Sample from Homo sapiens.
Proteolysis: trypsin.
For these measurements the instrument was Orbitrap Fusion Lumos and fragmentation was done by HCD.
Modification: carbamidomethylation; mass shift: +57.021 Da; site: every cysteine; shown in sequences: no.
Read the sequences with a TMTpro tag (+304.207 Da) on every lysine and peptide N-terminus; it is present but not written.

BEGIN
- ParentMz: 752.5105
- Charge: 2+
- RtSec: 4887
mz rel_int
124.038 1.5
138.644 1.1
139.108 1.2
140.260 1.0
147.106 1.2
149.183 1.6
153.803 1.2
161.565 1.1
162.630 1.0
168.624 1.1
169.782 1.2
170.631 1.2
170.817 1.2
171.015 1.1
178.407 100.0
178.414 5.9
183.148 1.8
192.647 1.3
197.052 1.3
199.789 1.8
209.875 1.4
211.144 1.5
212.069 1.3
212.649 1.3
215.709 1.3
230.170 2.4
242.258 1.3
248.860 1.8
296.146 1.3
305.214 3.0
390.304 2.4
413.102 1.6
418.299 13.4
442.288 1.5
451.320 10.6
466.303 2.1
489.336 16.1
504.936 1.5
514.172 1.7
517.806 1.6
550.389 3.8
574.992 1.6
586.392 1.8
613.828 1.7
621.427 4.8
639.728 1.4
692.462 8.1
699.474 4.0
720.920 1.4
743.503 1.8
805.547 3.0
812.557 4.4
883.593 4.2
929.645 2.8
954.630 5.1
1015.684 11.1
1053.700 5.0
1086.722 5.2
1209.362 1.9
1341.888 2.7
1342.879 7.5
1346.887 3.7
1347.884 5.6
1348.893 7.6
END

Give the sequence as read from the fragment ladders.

Precursor at m/z 752.5105 and 2+, hence neutral mass 1503.006 Da.

Beginning at water plus a proton (19.018), read the y ions from the C-terminus:
y1 451.320: +432.302 = K(+304.21)
y2 550.389: +99.069 = V
y3 621.427: +71.038 = A
y4 692.462: +71.035 = A
y5 805.547: +113.085 = L/I
y7 1015.684: +210.137 = a mass that would fit L/I + P
y8 1086.722: +71.038 = A
Last y ion to whole peptide (MH+): 417.29 = L/I with the terminal +304.21

From a start of one proton (1.007), the b ions read from the N-terminal end:
b1 418.299: +417.292 = L/I with the terminal +304.21
b2 489.336: +71.037 = A
b3 586.392: +97.056 = P
b4 699.474: +113.082 = L/I
b5 812.557: +113.083 = L/I
b6 883.593: +71.036 = A
b7 954.630: +71.037 = A
b8 1053.700: +99.070 = V
(MH+ - H2O) less the final b ion: 432.30 = K(+304.21)

IAPIIAAVK matches; calculated mass 1503.005 Da. The masses do not tell L from I, so that choice is not read from the ladders.

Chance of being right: 0.99
Ion assignments: 305.214 (intact tag) | 390.304 (a1) | 418.299 (b1) | 451.320 (y1) | 466.303 (int. PIIAA) | 489.336 (b2) | 550.389 (y2) | 586.392 (b3) | 621.427 (y3) | 692.462 (y4) | 699.474 (b4) | 743.503 (precursor-18^2) | 805.547 (y5) | 812.557 (b5) | 883.593 (b6) | 954.630 (b7) | 1015.684 (y7) | 1053.700 (b8) | 1086.722 (y8)